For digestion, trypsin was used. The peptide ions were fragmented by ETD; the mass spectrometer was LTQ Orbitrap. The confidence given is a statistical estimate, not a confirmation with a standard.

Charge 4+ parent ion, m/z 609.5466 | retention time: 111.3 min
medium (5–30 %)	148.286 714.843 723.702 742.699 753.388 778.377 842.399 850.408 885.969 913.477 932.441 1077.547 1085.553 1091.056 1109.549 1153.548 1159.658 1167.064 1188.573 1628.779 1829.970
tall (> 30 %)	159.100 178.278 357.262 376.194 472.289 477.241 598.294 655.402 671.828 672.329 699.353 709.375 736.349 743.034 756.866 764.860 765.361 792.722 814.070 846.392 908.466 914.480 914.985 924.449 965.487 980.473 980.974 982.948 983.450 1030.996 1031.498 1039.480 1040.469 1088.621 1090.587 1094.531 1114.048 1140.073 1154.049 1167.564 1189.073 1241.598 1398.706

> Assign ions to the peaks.
c9 = 1039.480 | z11++ = 699.353 | c11++ isotope = 672.329 | c16++ isotope = 983.450 | c4 = 477.241 | c12++ = 736.349 | c10++ = 598.294 | c17++ = 1040.469 | c11++ = 671.828 | z3 = 357.262 | c13++ isotope = 765.361 | c19++ isotope = 1154.049 | z17++ isotope = 1031.498 | z12++ = 756.866 | c16++ = 982.948 | c3 = 376.194 | c8 = 924.449 | z9 = 1094.531 | z16++ = 980.473 | z4 = 472.289 | c13++ = 764.860 | z7 = 908.466 | z8 = 965.487 | z17++ = 1030.996 | z10 = 1241.598 | c14++ = 846.392 | z11+H = 1398.706 | c6 = 753.388 | z14++ = 842.399 | c19++ = 1153.548

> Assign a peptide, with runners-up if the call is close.
SDRTLYGNDRFEGYC(cam)IDLLK
P(correct): 99%

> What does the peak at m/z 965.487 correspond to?
That's z8 at m/z 965.487, in other words the last 8 residues (GYCIDLLK), charge 1+.

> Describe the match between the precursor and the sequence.
Compared with the calculated m/z (609.5470), the error amounts to -0.6 ppm.